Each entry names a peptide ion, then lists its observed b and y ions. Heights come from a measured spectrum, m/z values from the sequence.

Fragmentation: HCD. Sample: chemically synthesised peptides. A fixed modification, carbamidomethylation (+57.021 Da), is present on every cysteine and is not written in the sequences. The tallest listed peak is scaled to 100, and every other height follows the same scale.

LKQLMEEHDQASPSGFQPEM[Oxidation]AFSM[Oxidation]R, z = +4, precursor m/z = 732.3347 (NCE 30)
175.119 4 y1
205.097 5 y3++
242.186 10 b2
322.154 2 y2
370.245 7 b3
387.667 3 y6++
409.186 14 y3
452.189 2 y7++
470.894 1 b12+++
483.329 2 b4
500.715 100 y8++
503.245 1 b13+++
556.255 22 y4
562.774 1 b9++
564.744 2 y9++
600.286 2 b16+++
614.369 2 b5
626.803 4 b10++
627.292 22 y5
662.322 11 b11++
675.323 1 b18+++
705.838 39 b12++
718.337 1 b19+++
743.412 2 b6
754.364 3 b13++
774.327 21 y6
797.880 8 b14++
826.391 65 b15++
899.925 23 b16++
903.370 8 y7
938.416 7 y24+++
963.954 16 b17++
1000.423 62 y8
1009.514 2 b8
1124.541 2 b9
1252.599 3 b10
1323.636 5 b11
1410.668 12 b12

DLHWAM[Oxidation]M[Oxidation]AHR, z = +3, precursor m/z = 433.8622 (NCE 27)
156.593 11 y2++
175.119 70 y1
192.111 9 y3++
229.118 20 b2
265.629 22 y4++
312.178 85 y2
339.147 20 y5++
366.177 100 b3
374.665 33 y6++
383.215 97 y3
385.668 34 b6++
459.186 29 b7++
467.705 88 y7++
530.250 44 y4
536.234 86 y8++
552.257 17 b4
623.294 52 b5
677.286 12 y5
748.323 12 y6
770.329 20 b6
934.402 3 y7

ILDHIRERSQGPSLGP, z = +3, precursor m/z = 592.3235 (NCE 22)
116.071 46 y1
173.092 68 y2
227.175 4 b2
286.176 5 y3
342.202 1 b3
373.208 1 y4
439.248 1 b7++
470.261 1 y5
479.261 1 b4
527.282 1 y6
624.844 2 b10++
648.855 1 y12++
653.355 2 b11++
701.881 1 b12++
717.384 3 y13++
745.397 20 b13++
774.898 17 y14++
801.939 100 b14++
830.450 93 b15++
831.440 25 y15++

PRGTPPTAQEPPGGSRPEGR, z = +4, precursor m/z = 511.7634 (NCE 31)
232.140 9 y2
255.145 9 b5++
303.672 6 b6++
304.826 3 y9+++
337.177 20 y10+++
354.195 9 b7++
389.714 4 b8++
412.230 10 b4
453.743 6 b9++
456.736 18 y9++
458.236 4 y4
480.239 10 y14+++
505.262 100 y10++
512.590 29 y15+++
518.265 8 b10++
569.784 33 y11++
633.813 19 y12++
669.331 13 y13++
707.383 8 b7
719.855 7 y14++
778.421 10 b8
906.479 5 b9

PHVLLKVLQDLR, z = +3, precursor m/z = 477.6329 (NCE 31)
175.119 11 y1
235.119 95 b2
266.148 1 y4++
288.203 100 y2
322.690 5 y5++
334.187 16 b3
344.729 2 b6++
372.224 2 y6++
394.263 9 b7++
403.230 14 y3
436.272 15 y7++
447.271 19 b4
450.805 3 b8++
492.814 11 y8++
514.834 1 b9++
531.289 44 y4
549.356 19 y9++
560.355 22 b5
572.348 7 b10++
598.890 43 y10++
644.373 66 y5
667.419 14 y11++
688.450 5 b6
743.441 38 y6
787.519 2 b7
871.536 14 y7
900.603 1 b8
984.620 8 y8
1097.704 7 y9
1196.772 1 y10

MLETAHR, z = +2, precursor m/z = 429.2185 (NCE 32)
175.119 47 y1
245.132 15 b2
312.178 3 y2
383.215 13 y3
484.263 41 y4
613.305 100 y5
726.389 32 y6

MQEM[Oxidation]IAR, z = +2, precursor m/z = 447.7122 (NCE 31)
175.119 13 y1
246.156 22 y2
253.641 2 y4++
260.106 36 b2
359.240 14 y3
382.192 8 y6++
389.149 5 b3
506.276 21 y4
536.184 2 b4
635.318 100 y5
763.377 39 y6

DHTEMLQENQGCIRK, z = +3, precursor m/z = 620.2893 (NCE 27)
147.113 18 y1
253.093 71 b2
303.214 7 y2
317.179 4 y5++
354.141 15 b3
364.158 8 b6++
381.208 6 y6++
416.298 4 y3
428.187 6 b7++
438.229 16 y7++
483.183 12 b4
502.751 8 y8++
566.780 17 y9++
576.329 5 y4
613.759 6 b10++
614.224 36 b5
623.322 13 y10++
633.350 45 y5
688.842 15 y11++
727.308 30 b6
753.364 34 y12++
761.409 15 y6
803.887 100 y13++
855.367 15 b7
856.878 7 b14++
875.452 22 y7
984.409 11 b8
1004.494 16 y8
1132.553 7 y9

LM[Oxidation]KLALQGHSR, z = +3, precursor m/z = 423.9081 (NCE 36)
175.119 39 y1
195.114 7 b3++
200.109 13 y3++
228.619 7 y4++
261.127 8 b2
262.151 31 y2
292.649 2 y5++
349.191 9 y6++
384.709 8 y7++
389.222 10 b3
399.210 26 y3
441.251 3 y8++
456.231 100 y4
502.306 6 b4
505.299 6 y9++
573.343 10 b5
584.290 65 y5
697.374 38 y6
768.411 83 y7
881.495 47 y8

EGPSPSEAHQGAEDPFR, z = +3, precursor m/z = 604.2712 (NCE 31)
175.119 10 y1
187.071 4 b2
419.240 56 y3
528.747 8 y9++
534.267 5 y4
564.265 7 y10++
628.786 5 y11++
663.310 8 y5
672.302 20 y12++
720.829 100 y13++
734.347 4 y6
755.321 5 b8
764.345 22 y14++
791.368 22 y7
919.427 10 y8
1056.486 4 y9